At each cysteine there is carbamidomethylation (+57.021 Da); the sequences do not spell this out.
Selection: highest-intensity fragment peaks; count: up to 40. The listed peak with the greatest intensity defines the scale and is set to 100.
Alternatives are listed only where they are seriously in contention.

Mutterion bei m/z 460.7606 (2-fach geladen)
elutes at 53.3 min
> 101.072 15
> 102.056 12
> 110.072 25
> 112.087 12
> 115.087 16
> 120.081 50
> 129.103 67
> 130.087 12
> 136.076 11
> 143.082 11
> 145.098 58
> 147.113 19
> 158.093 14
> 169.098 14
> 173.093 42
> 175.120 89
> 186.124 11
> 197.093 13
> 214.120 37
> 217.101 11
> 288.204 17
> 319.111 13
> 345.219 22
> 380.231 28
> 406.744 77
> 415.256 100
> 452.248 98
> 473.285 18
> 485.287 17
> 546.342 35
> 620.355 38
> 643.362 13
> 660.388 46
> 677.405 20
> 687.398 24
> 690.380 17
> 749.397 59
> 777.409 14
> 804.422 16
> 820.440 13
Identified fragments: 452.248 (precursor-NH3(2+)); 175.120 (y(1)); 120.081 (imm. F); 677.405 (y(5)); 288.204 (y(2)); 158.093 (y(1)-NH3); 112.087 (imm. R-NH3); 102.056 (imm. E)
Best hit: KDFLELR
Reliability: 40%
Other contenders: KGHYFIR, 25%; another sequence or form, 35%
Different peptides fit this precursor.

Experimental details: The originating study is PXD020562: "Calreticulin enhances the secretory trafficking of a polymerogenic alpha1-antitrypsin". The sample under study is from Homo sapiens. Sample conditions: strain: Huh7.5; material: hepatoma cells; treatment: transfected with eYFP-ATZ; extract: GFP-Trap pull-down of eYFP-ATZ. Proteins were cut into peptides with trypsin. Fragmented by HCD.